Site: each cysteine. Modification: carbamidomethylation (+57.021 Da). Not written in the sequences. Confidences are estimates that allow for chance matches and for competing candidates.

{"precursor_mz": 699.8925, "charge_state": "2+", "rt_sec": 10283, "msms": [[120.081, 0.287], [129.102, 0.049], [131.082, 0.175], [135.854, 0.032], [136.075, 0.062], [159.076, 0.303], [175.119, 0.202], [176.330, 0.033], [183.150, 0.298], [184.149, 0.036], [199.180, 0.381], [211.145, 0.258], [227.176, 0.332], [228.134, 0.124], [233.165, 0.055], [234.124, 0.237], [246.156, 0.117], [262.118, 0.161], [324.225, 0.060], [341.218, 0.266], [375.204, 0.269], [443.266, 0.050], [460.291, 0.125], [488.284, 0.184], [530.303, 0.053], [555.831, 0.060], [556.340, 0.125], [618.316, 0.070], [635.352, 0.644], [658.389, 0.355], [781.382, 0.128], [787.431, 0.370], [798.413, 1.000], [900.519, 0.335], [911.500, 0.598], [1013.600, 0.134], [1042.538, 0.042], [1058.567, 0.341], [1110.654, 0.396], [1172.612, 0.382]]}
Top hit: LLNFIYPSLYR, near certain
Mods: none; Calculated monoisotopic mass: 1397.7707 Da; Matched intensity: 63%; Cleavages seen: 6 of 10; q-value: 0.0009; Measured neutral mass: 1397.770 Da; Order not shown by the fragments: P7-Y10
Labelled peaks: F immonium = 120.081, Y immonium = 136.075, y1 = 175.119, a2 = 199.180, b2 = 227.176, internal-LN = 228.134, internal-NF-CO = 234.124, internal-NF = 262.118, b3 = 341.218, internal-LNF = 375.204, a4 = 460.291, b4 = 488.284, y5 = 635.352, y6-NH3 = 781.382, y6 = 798.413, y7 = 911.500, y8 = 1058.567, y9 = 1172.612
Further peaks fit a co-eluting peptide: SAEPLLEGLLEAR, charge 2, m/z 699.39; its peaks: b2 = 159.076, y2 = 246.156, y6 = 658.389, y7 = 787.431, y8 = 900.519, y9 = 1013.600, y10 = 1110.654

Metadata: Proteolytic enzyme: trypsin. The spectra were recorded on Q Exactive.